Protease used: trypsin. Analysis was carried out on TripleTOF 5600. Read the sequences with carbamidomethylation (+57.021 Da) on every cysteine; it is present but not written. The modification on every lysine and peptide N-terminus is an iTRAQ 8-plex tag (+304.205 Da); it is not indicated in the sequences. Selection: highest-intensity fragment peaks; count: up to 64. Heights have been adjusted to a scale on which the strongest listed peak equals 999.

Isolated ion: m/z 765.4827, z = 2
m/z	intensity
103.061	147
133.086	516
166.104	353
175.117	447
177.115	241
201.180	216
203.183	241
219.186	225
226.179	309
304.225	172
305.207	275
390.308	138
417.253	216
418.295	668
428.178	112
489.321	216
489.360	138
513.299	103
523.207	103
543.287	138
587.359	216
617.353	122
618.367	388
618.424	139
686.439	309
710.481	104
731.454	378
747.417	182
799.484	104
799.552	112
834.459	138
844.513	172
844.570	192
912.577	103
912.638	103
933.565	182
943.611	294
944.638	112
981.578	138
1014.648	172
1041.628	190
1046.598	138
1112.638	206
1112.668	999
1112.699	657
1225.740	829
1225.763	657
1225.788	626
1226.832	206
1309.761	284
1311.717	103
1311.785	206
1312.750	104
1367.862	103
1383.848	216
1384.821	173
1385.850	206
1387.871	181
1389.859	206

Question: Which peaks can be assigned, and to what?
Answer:
175.12: y1
390.31: a1
417.25: y3
418.30: b1
587.36: y5
618.37: b3
731.45: b4
912.58: y8
943.61: b6
1014.65: b7
1041.63: y9
1112.67: y10

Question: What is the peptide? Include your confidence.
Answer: LAELLVAVLER
Certainty: 99%

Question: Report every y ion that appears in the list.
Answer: y1, y3, y5, y8, y9 and y10.

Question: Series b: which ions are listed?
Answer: b1, b3, b4, b6 and b7.

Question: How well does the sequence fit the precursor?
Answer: The expected m/z is 765.4820, making the error +0.9 ppm.